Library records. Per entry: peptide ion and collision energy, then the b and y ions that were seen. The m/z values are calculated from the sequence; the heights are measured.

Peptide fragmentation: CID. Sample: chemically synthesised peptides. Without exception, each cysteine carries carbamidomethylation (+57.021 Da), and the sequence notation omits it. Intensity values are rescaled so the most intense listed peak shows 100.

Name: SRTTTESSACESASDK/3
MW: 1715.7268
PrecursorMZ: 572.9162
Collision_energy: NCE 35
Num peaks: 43
173.098 1 b3++
175.090 1 y3++
210.608 1 y4++
244.140 1 b2
262.140 7 y2
274.145 1 b5++
318.645 2 y6++
338.667 5 b6++
345.188 1 b3
349.172 24 y3
382.183 6 b7++
398.661 40 y7++
420.209 19 y4
425.699 21 b8++
434.179 38 y8++
446.236 2 b4
461.217 57 b9++
477.695 16 y9++
507.241 40 y5
521.211 23 y10++
541.233 40 b10++
547.283 7 b5
585.733 3 y11++
605.754 36 b11++
636.256 39 y12++
636.284 39 y6
649.270 22 b12++
676.326 32 b6
684.788 22 b13++
728.304 15 b14++
737.304 1 y14++
763.358 13 b7
785.818 22 b15++
796.314 100 y7
850.390 15 b8
867.351 25 y8
921.427 14 b9
954.383 7 y9
1041.415 4 y10
1081.458 2 b10
1170.458 1 y11
1210.500 1 b11
1297.532 1 b12

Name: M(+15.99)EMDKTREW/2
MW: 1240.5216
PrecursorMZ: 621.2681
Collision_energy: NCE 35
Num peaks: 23
205.097 3 y1
277.085 23 b2
296.148 1 y4++
326.127 2 b5++
334.140 3 y2
360.195 5 y5++
408.126 31 b3
417.709 5 y6++
454.702 12 b7++
483.229 63 y7++
490.241 32 y3
519.223 72 b8++
523.153 49 b4
547.750 9 y8++
591.289 90 y4
651.248 5 b5
719.383 100 y5
752.295 7 b6
834.410 61 y6
908.396 10 b7
965.451 57 y7
1037.439 3 b8
1094.494 4 y8

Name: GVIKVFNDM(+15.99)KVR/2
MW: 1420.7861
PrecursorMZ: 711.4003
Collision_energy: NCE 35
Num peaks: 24
270.181 6 b3
274.187 4 y2
398.276 8 b4
402.282 4 y3
437.245 1 b8++
463.232 1 y7++
497.345 41 b5
512.766 6 y8++
549.318 36 y4
576.813 55 y9++
624.344 5 b11++
633.355 53 y10++
644.413 13 b6
664.345 13 y5
758.456 7 b7
778.388 25 y6
873.483 32 b8
925.456 100 y7
1020.518 2 b9
1024.524 67 y8
1148.613 4 b10
1152.619 14 y9
1247.682 7 b11
1265.703 2 y10

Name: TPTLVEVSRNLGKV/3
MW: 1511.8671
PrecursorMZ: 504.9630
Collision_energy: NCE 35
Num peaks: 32
152.105 1 y3++
199.108 12 b2
246.181 1 y2
300.155 1 b3
303.203 2 y3
343.719 1 y6++
387.235 4 y7++
413.239 4 b4
416.287 1 y4
436.769 8 y8++
492.280 12 b9++
512.308 3 b5
530.330 1 y5
549.301 4 b10++
550.825 42 y10++
607.367 33 y11++
634.354 4 b12++
641.350 3 b6
657.891 100 y12++
686.431 1 y6
698.401 10 b13++
706.417 18 y13++
740.419 2 b7
773.463 1 y7
827.451 1 b8
872.531 1 y8
983.552 1 b9
1001.574 1 y9
1097.595 1 b10
1100.642 1 y10
1210.679 1 b11
1267.700 1 b12

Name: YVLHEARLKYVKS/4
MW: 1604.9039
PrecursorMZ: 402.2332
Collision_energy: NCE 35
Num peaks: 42
117.576 1 y2++
167.110 1 y3++
234.145 12 y2
246.490 2 y6+++
248.642 16 y4++
257.145 14 b4++
263.139 53 b2
290.492 1 b7+++
298.524 1 y7+++
321.666 1 b5++
322.203 81 y8+++
328.187 1 b8+++
333.213 10 y3
357.184 2 b6++
365.217 13 y9+++
370.885 7 b9+++
376.223 58 b3
410.903 100 y10+++
425.240 10 b10+++
435.235 2 b7++
447.282 54 y7++
448.598 28 y11+++
458.263 2 b11+++
491.777 5 b8++
513.282 3 b4
547.322 74 y9++
555.825 20 b9++
615.851 32 y10++
624.372 1 y5
637.356 1 b10++
642.325 12 b5
672.393 4 y11++
686.890 6 b11++
713.362 1 b6
737.456 1 y6
750.938 1 b12++
869.463 1 b7
893.557 1 y7
964.594 1 y8
982.547 1 b8
1093.636 1 y9
1110.642 1 b9

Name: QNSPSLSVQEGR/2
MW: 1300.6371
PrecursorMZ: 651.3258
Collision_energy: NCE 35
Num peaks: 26
232.140 11 y2
243.109 10 b2
330.141 10 b3
338.175 1 y6++
361.183 16 y3
394.717 1 y7++
427.194 1 b4
438.233 1 y8++
486.759 64 y9++
489.242 47 y4
514.226 1 b5
530.275 18 y10++
587.297 2 y11++
588.310 30 y5
627.310 5 b6
675.342 100 y6
714.342 2 b7
788.426 19 y7
813.410 4 b8
875.458 9 y8
941.469 2 b9
972.511 61 y9
1059.543 25 y10
1070.511 3 b10
1127.533 1 b11
1173.586 1 y11

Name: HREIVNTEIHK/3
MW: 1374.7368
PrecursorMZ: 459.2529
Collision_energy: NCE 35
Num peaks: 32
142.589 1 y2++
147.113 14 y1
199.132 2 y3++
212.109 16 b3++
268.651 45 b4++
284.172 10 y2
294.167 7 b2
314.177 10 y5++
318.185 77 b5++
371.198 25 y6++
375.206 100 b6++
397.256 25 y3
420.732 7 y7++
423.210 17 b3
425.730 41 b7++
477.274 4 y8++
490.251 57 b8++
526.298 20 y4
536.294 45 b4
546.793 29 b9++
615.323 97 b10++
619.846 12 y10++
627.346 32 y5
635.362 42 b5
741.389 43 y6
749.405 14 b6
840.457 3 y7
850.453 1 b7
953.541 1 y8
979.496 5 b8
1082.584 1 y9
1092.580 16 b9